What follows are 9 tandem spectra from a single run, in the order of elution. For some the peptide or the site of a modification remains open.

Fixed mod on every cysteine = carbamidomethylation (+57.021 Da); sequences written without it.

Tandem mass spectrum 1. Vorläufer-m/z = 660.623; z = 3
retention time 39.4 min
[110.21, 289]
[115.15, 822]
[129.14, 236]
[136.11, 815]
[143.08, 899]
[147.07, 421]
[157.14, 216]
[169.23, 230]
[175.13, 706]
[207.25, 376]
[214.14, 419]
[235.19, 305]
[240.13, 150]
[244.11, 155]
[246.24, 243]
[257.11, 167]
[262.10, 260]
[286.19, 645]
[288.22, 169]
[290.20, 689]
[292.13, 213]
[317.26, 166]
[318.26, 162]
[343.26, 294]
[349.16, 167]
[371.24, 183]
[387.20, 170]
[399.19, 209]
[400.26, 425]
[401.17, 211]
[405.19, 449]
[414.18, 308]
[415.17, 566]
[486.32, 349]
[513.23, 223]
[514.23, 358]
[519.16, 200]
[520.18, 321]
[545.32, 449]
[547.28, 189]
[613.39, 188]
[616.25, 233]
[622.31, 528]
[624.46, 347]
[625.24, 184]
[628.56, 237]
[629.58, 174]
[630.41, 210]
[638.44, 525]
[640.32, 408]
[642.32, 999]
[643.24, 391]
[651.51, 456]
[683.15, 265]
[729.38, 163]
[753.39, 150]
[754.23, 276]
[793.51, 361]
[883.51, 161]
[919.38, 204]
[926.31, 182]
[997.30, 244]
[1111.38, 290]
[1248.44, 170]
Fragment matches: 110.21 -> imm. H; 115.15 -> a2; 136.11 -> imm. Y; 143.08 -> b2; 157.14 -> y1-H2O; 175.13 -> y1; 214.14 -> b3; 290.20 -> y2; 317.26 -> b6²⁺; 349.16 -> a4; 387.20 -> y3-H2O; 405.19 -> y3; 520.18 -> y4; 547.28 -> b11-H2O²⁺ or y10-H2O²⁺; 640.32 -> b13-H2O²⁺; 683.15 -> y5; 729.38 -> y13-H2O²⁺; 754.23 -> y6; 919.38 -> y16²⁺; 926.31 -> y8; 997.30 -> y9; 1111.38 -> y10; 1248.44 -> y11
Possible identities:
- AAAYQQVHNAGDAYN[Deamidated]DDR	98%
Share of listed intensity explained: 40%; Source protein: Uncharacterized protein (SPN3US_0078, G5DEH1); Taxon: Salmonella phage; Measured neutral mass: 1978.847 Da

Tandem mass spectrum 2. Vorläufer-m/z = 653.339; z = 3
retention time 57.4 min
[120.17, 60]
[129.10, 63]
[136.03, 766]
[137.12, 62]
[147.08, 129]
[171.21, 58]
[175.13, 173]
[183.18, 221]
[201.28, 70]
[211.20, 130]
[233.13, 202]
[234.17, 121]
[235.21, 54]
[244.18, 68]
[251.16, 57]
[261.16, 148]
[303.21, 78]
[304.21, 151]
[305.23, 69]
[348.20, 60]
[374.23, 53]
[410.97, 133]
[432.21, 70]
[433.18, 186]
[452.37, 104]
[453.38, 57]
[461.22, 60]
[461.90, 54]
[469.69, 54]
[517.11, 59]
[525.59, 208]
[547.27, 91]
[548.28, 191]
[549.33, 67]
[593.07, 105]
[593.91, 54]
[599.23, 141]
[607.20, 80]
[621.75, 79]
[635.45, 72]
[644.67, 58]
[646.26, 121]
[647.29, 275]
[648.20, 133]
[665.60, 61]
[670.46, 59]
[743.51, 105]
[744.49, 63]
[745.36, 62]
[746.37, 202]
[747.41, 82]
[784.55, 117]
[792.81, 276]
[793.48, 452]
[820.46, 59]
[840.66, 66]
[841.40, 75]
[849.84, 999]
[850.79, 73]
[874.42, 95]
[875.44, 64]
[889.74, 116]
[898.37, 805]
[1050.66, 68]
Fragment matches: 136.03 -> imm. Y; 175.13 -> y1; 233.13 -> a2; 261.16 -> b2; 304.21 -> y2; 374.23 -> b3; 433.18 -> y3; 548.28 -> y4; 549.33 -> y4 M+1; 599.23 -> y15³⁺; 647.29 -> y5; 648.20 -> y5 M+1; 743.51 -> y12²⁺; 746.37 -> y6; 747.41 -> y6 M+1; 792.81 -> y13²⁺; 849.84 -> y14²⁺; 874.42 -> y7; 875.44 -> y7 M+1; 898.37 -> y15²⁺
Possible identities:
- YPIVRPQETQVVDEQ[Deamidated]R	85%
- YPIVRPQETQ[Deamidated]VVDEQR	10%
Share of listed intensity explained: 56%; Measured neutral mass: 1956.995 Da

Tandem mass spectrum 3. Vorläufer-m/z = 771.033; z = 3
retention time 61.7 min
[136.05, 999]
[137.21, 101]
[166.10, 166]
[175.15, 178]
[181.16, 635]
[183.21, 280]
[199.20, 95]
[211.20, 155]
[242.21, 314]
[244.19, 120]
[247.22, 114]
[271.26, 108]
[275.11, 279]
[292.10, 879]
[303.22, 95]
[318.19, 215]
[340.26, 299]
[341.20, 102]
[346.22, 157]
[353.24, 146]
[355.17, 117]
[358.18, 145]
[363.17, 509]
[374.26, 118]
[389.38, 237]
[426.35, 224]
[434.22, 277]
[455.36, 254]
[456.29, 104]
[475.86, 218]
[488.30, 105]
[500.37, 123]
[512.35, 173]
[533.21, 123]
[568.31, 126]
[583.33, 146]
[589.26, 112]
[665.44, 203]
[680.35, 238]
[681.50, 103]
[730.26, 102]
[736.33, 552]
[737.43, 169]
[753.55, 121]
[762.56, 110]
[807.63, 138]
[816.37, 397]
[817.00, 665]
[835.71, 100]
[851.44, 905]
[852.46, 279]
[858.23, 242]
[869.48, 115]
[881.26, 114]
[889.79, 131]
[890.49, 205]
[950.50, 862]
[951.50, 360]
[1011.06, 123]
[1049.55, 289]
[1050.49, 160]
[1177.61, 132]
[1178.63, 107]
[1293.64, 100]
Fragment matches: no ion series assigned
Possible identities: unassigned
Measured neutral mass: 2310.077 Da

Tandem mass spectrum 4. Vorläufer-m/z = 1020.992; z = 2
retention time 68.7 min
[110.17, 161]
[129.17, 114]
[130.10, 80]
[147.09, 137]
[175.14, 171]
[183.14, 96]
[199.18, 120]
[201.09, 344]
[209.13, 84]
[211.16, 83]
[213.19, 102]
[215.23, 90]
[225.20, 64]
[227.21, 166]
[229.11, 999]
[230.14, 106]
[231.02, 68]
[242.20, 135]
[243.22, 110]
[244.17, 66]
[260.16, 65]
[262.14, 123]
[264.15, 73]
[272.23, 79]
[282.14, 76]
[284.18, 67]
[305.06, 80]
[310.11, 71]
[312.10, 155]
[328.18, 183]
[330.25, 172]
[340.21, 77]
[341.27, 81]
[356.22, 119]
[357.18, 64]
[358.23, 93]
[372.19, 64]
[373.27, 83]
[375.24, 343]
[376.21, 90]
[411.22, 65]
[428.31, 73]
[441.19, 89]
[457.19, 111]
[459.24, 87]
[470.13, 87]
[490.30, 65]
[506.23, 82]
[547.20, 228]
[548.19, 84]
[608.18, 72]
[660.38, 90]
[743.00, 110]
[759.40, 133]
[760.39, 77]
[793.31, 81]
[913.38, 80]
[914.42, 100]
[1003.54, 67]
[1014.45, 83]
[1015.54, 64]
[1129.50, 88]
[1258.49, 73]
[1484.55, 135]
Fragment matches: 175.14 -> y1; 201.09 -> a2; 211.16 -> b2-H2O; 229.11 -> b2; 262.14 -> y2; 310.11 -> b3-H2O; 328.18 -> b3; 358.23 -> y3-NH3; 375.24 -> y3; 376.21 -> y3 M+1; 457.19 -> b4; 490.30 -> y4; 547.20 -> y5; 548.19 -> y5 M+1; 660.38 -> y6; 759.40 -> y7; 760.39 -> y7 M+1; 913.38 -> y9-H2O; 914.42 -> y9-NH3; 1014.45 -> y10-H2O; 1129.50 -> y11-NH3; 1258.49 -> y12-NH3
Possible identities:
- VEVET[Dehydrated]PEENTGDVIGDLSR	40%
- VEVETPEENTGD[Dehydrated]VIGDLSR	20%
- VEVETPEENT[Dehydrated]GDVIGDLSR	15%
- VEVETPE[Dehydrated]ENTGDVIGDLSR	10%
- something unlisted	15%
Measured neutral mass: 2039.969 Da

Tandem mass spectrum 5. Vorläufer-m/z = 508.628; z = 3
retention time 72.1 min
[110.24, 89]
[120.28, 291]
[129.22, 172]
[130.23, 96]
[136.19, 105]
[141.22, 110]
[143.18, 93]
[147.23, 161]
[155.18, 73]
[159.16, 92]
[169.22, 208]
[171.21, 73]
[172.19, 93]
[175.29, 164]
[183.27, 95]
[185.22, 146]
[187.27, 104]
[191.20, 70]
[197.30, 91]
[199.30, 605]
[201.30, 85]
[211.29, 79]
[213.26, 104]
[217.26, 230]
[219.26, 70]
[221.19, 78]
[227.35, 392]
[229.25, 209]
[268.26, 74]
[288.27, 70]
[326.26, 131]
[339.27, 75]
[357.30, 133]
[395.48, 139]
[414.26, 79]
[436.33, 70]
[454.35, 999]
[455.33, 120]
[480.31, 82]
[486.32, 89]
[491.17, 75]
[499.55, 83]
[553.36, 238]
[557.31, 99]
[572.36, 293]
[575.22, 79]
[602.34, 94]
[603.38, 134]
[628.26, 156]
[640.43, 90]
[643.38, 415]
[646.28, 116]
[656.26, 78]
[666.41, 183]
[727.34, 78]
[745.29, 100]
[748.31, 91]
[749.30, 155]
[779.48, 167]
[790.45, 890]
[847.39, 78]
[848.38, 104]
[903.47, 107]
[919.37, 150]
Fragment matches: no ion series assigned
Possible identities: no peptide assigned
Measured neutral mass: 1522.862 Da

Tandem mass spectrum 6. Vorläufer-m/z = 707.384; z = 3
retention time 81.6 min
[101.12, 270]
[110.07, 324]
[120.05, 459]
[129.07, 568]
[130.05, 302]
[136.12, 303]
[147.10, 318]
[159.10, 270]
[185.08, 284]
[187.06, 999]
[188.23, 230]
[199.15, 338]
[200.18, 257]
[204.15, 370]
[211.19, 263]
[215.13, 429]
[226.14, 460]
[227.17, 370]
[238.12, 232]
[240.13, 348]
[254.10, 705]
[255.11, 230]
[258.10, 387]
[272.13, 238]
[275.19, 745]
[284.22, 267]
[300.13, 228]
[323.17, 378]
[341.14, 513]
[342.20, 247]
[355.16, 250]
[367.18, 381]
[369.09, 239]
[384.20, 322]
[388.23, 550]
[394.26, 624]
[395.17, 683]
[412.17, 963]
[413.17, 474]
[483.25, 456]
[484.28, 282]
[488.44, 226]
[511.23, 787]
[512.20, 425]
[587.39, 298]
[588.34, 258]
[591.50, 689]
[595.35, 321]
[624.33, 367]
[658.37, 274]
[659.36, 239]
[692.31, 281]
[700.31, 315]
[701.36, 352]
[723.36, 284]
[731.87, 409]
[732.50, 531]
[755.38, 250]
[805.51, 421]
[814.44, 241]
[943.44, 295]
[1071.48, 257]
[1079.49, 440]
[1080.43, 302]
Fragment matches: 110.07 -> imm. H; 120.05 -> imm. F; 129.07 -> y1-H2O; 147.10 -> y1; 204.15 -> y2; 226.14 -> a2; 254.10 -> b2; 275.19 -> y3; 323.17 -> b3-H2O; 341.14 -> b3; 388.23 -> y4; 395.17 -> b4-NH3; 412.17 -> b4; 483.25 -> y9²⁺ or a5; 488.44 -> y15³⁺; 511.23 -> b5; 624.33 -> y6; 658.37 -> b6; 701.36 -> prec-H2O³⁺; 723.36 -> y15-NH3²⁺ or y15-H2O²⁺; 731.87 -> y15²⁺; 755.38 -> y7 or b7; 805.51 -> y16²⁺; 814.44 -> a8; 1079.49 -> y11; 1080.43 -> y11 M+1
Possible identities:
- [Delta:H(2)C(2)]-LNSAVFPSAQGGPLMHVIAGK	90%
Share of listed intensity explained: 48%; Measured neutral mass: 2119.130 Da

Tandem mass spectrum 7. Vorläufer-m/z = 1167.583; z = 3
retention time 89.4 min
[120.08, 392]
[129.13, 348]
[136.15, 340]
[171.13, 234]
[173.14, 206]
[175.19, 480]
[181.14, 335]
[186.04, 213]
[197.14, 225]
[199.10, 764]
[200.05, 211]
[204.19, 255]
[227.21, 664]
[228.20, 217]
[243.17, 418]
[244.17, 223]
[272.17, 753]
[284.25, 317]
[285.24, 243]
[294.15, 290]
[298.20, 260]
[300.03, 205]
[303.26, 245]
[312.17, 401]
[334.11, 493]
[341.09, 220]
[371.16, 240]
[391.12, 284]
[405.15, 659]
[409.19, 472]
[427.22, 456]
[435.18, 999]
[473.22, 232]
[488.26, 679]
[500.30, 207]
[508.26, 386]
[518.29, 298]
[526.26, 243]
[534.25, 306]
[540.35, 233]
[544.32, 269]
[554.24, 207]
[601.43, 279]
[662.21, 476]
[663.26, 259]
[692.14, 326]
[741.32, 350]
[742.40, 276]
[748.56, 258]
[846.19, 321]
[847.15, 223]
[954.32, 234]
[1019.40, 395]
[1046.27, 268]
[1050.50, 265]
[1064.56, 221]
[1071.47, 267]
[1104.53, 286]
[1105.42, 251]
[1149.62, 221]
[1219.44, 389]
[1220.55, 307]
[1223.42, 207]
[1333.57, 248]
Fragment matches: 120.08 -> imm. F; 136.15 -> imm. Y; 175.19 -> y1; 272.17 -> y2; 334.11 -> b3; 405.15 -> b4; 435.18 -> y3; 500.30 -> b5-H2O; 518.29 -> b5; 534.25 -> y4; 662.21 -> y5; 663.26 -> y5 M+1; 1071.47 -> b10; 1104.53 -> y9; 1105.42 -> y9 M+1; 1219.44 -> y10; 1220.55 -> y10 M+1
Possible identities:
- ADFAITVEHSPSNVTDATPTLLDTNQVQVYPR picked at isotope +1	25%
- ADFAITVEHSPSNVTDATPTLLDTN[Deamidated]QVQVYPR	20%
- ADFAITVEHSPSNVTDATPTLLDTNQ[Deamidated]VQVYPR	15%
- ADFAITVEHSPSNVTDATPTLLDTNQVQ[Deamidated]VYPR	10%
- something unlisted	30%
Measured neutral mass: 3499.727 Da (M+1 peak)

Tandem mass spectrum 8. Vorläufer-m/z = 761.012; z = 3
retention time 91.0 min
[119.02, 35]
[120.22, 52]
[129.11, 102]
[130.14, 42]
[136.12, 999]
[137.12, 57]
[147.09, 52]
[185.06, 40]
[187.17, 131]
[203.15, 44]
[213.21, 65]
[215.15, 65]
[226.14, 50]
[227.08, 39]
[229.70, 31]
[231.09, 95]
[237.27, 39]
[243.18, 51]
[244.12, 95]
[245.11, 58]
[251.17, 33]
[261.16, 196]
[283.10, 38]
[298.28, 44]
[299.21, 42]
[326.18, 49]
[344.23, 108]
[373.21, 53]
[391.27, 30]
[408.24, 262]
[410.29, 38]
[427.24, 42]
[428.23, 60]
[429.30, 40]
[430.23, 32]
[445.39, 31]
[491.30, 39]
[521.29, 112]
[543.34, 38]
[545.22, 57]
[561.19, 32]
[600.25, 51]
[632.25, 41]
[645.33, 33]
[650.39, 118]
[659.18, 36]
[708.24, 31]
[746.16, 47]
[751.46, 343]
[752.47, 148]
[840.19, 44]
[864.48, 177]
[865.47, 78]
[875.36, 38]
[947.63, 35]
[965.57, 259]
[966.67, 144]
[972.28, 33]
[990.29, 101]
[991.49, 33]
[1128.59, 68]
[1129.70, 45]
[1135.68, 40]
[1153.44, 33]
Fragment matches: 120.22 -> imm. F; 129.11 -> y1-H2O; 136.12 -> imm. Y; 147.09 -> y1; 203.15 -> a2; 231.09 -> b2; 243.18 -> y2-H2O; 244.12 -> y2-NH3; 261.16 -> y2; 408.24 -> y3; 428.23 -> b4-H2O; 521.29 -> y4; 561.19 -> b5; 600.25 -> b6-H2O; 650.39 -> y5; 751.46 -> y6; 752.47 -> y6 M+1; 864.48 -> y7; 865.47 -> y7 M+1; 875.36 -> b8; 965.57 -> y8; 966.67 -> y8 M+1; 990.29 -> b9; 1128.59 -> y9; 1129.70 -> y9 M+1; 1153.44 -> b10
Possible identities:
- ETTNN[Deamidated]GQEDYYTITELFNK	75%
- ETTN[Deamidated]NGQEDYYTITELFNK	20%
Source protein: Uncharacterized protein (SPN3US_0022, G5DEB5); Taxon: Salmonella phage; Measured neutral mass: 2280.014 Da

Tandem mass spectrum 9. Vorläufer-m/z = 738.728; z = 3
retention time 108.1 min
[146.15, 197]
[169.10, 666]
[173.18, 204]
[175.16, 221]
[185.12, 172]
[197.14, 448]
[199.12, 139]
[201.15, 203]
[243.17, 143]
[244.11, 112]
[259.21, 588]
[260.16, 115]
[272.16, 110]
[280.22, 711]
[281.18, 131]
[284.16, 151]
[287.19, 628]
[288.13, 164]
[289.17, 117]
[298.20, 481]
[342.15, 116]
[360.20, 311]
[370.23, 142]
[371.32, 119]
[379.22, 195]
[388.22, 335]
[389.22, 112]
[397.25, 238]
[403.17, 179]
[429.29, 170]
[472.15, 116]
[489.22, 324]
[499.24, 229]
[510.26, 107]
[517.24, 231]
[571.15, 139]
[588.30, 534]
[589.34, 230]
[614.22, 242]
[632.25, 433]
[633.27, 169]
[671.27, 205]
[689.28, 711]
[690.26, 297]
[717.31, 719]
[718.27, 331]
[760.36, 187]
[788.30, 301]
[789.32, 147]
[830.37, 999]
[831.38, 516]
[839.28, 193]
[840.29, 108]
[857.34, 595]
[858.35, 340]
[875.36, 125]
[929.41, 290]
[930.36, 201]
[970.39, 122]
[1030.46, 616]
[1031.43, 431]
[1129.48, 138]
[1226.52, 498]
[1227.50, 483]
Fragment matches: 175.16 -> y1; 259.21 -> a2; 287.19 -> b2; 342.15 -> y3-H2O; 360.20 -> y3; 370.23 -> b3-H2O; 388.22 -> b3; 389.22 -> b3 M+1; 472.15 -> y4-NH3; 489.22 -> y4; 499.24 -> b4-H2O; 517.24 -> b4; 588.30 -> y5; 589.34 -> y5 M+1; 614.22 -> b5-H2O or y11²⁺; 632.25 -> b5; 633.27 -> b5 M+1; 671.27 -> b6-H2O; 689.28 -> b6; 690.26 -> b6 M+1; 717.31 -> y6; 718.27 -> y6 M+1; 760.36 -> a7; 788.30 -> b7; 789.32 -> b7 M+1; 830.37 -> y7; 831.38 -> y7 M+1; 857.34 -> b8-H2O; 858.35 -> b8-H2O M+1; 875.36 -> b8; 929.41 -> y8; 930.36 -> y8 M+1; 970.39 -> b9-H2O; 1030.46 -> y9; 1031.43 -> y9 M+1; 1129.48 -> y10; 1226.52 -> y11; 1227.50 -> y11 M+1
Possible identities:
- [Delta:H(2)C(2)]-IFTEDGVSIPVTVIEVEANR	85%
- something unlisted	15%
Share of listed intensity explained: 70%; Measured neutral mass: 2213.162 Da

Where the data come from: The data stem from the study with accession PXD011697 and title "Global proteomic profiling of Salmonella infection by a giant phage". The biological material was derived from Salmonella phage SPN3US. Sample details: material: cells; medium: M9CA medium with glucose. Protein digestion was performed with trypsin. Source instrument: Orbitrap Fusion Lumos. Fragment masses are of low resolution, good to about 0.5 m/z.